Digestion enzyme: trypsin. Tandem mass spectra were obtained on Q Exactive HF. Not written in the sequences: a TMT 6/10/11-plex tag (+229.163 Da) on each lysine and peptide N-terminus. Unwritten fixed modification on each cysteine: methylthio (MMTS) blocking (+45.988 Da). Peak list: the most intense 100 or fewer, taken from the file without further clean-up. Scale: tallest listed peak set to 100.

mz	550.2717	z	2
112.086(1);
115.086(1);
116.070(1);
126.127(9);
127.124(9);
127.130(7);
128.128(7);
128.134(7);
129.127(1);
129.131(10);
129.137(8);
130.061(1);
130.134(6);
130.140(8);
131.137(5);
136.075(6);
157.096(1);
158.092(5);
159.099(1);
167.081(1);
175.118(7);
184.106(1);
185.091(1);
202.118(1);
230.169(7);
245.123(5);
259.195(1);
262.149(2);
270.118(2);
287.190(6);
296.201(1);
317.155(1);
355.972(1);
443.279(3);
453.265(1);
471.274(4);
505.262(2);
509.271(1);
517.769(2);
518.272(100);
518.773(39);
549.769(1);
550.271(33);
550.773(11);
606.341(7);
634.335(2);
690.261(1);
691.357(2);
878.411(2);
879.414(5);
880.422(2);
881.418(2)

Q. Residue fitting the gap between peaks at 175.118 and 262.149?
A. The spacing of 87.031 matches serine (S), whose residue mass is 87.032.

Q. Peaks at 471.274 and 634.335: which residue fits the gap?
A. The residue mass of tyrosine (Y) is 163.063, which matches the gap of 163.061.

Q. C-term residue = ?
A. R = arginine.

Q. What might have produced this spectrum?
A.
#1 GPSYGM(ox)SR (prob. 99%)

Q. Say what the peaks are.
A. y1 = 175.118 | y2 = 262.149 | b1 = 287.190 | b3 = 471.274 | b4 = 634.335 | b5 = 691.357 | y1-NH3 = 158.092 | y2-NH3 = 245.123 | b3-H2O = 453.265 | a1 = 259.195 | a3 = 443.279 | a4 = 606.341 | prec-CH4SO^2+ = 518.272 | prec^2+ = 550.271 | Imm-R-NH3 = 112.086 | Imm-Y = 136.075 | cleaved tag = 230.169 | tag reporter = 126.127 | tag reporter = 127.124 | tag reporter = 127.130 | tag reporter = 128.128 | tag reporter = 128.134 | tag reporter = 129.127 | tag reporter = 129.131 | tag reporter = 129.137 | tag reporter = 130.134 | tag reporter = 130.140 | tag reporter = 131.137 | prec-CH4SO^2+ isotope = 518.773 | prec^2+ isotope = 550.773